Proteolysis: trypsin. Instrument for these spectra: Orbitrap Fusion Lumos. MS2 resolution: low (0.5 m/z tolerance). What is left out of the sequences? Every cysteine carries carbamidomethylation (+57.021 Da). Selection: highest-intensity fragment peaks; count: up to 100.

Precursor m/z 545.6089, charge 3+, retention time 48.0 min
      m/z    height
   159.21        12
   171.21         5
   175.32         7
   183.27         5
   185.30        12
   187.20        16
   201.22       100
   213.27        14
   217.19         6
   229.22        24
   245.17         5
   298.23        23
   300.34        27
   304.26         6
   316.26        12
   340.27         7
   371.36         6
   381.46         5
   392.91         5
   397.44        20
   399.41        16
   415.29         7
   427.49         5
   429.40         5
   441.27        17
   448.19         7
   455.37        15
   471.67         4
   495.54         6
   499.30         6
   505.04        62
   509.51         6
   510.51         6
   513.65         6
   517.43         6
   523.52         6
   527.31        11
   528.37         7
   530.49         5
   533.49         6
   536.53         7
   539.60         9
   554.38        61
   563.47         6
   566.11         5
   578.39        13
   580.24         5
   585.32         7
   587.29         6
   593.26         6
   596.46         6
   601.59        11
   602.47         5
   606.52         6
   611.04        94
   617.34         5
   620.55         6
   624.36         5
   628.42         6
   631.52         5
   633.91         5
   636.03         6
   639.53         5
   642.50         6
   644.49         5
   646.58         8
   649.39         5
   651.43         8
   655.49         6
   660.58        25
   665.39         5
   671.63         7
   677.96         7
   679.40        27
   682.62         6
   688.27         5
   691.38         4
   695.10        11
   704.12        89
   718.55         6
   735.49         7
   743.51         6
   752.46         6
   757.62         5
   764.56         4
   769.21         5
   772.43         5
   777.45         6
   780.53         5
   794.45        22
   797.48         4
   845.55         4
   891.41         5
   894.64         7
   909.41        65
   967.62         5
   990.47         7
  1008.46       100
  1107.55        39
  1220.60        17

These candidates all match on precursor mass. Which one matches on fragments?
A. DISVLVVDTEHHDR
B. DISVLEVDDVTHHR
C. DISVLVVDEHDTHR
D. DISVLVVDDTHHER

D
The b and y ion matches total 18 for A, 13 for B, 18 for C and 22 for D.

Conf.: 99%
Assigned peaks: 175.32 is y1; 201.22 is a2; 229.22 is b2; 298.23 is b3-H2O; 304.26 is y2; 316.26 is b3; 415.29 is b4; 441.27 is y3; 455.37 is y7^2+; 505.04 is y8^2+; 539.60 is parent-H2O^3+; 554.38 is y9^2+; 578.39 is y4; 611.04 is y10^2+; 660.58 is y11^2+; 679.40 is y5; 695.10 is y12-H2O^2+; 704.12 is y12^2+; 794.45 is y6; 909.41 is y7; 1008.46 is y8; 1107.55 is y9; 1220.60 is y10